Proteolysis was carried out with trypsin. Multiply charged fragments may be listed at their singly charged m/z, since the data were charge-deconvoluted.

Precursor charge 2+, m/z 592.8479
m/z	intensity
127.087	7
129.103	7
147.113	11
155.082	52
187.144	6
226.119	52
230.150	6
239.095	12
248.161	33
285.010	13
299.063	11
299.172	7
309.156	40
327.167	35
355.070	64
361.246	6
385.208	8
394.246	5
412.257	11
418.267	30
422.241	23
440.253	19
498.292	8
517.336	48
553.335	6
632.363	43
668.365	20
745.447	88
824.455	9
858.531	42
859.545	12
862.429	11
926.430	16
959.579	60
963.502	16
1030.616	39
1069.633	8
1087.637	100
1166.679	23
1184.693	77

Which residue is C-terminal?
Lysine [K].

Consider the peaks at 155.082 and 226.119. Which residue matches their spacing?
The spacing of 71.037 matches alanine (A), whose residue mass is 71.037.

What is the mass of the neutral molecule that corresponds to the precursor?
The expression (m/z − 1.00728) × 2 evaluates to 1183.681 Da.

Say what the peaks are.
147.113	y1+
248.161	y2+
361.246	y3+
418.267	y4+
517.336	y5+
632.363	y6+
745.447	y7+
858.531	y8+
959.579	y9+
1030.616	y10+
1087.637	y11+
155.082	b2+
226.119	b3+
327.167	b4+
440.253	b5+
553.335	b6+
668.365	b7+
824.455	b9+
129.103	y1-H2O+
230.150	y2-H2O+
1069.633	y11-H2O+
309.156	b4-H2O+
422.241	b5-H2O+
127.087	a2+
299.172	a4+
412.257	a5+
1184.693	p+
385.208	internal IDVG

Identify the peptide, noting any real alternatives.
PGATIIDVGITK
How sure: almost certain
Runners-up: n/a

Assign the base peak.
m/z 1087.637 is identified as y11+, representing the last 11 residues (GATIIDVGITK), charge 1+.

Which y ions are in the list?
y1, y2, y3, y4, y5, y6, y7, y8, y9, y10 and y11.

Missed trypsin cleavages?
It has none.

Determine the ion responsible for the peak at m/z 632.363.
The ion observed at m/z 632.363 is y6+. It represents the last 6 residues (DVGITK), charge 1+.